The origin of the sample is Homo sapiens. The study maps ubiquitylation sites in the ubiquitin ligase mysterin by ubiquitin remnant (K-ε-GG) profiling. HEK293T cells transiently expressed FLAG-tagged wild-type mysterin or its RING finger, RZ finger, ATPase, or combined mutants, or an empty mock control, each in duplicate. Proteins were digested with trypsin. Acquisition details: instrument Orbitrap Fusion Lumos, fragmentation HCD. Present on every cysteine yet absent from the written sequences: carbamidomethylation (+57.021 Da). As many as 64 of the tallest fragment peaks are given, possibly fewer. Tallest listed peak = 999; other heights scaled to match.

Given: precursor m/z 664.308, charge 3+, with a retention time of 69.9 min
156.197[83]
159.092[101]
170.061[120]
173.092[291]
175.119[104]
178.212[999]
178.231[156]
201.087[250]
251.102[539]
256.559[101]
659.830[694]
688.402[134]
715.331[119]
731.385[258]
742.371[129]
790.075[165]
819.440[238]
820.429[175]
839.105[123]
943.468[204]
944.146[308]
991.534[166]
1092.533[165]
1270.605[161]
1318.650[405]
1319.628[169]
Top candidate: AEEDVEPECIMEK[GG]VAK
Probability: 80%
Lower-ranked matches: AEEDVEPECIMEKVAK[GG] (10%)
The fragments leave the site open.
Protein: Drebrin-like protein (DBNL, Q9UJU6)
Residues: 119-134
Protein's organism: Homo sapiens
Labelled peaks (first sequence):
mz,ion
173.092,a2
201.087,b2
659.830,y10 2+
688.402,y5
819.440,y6
1318.650,y10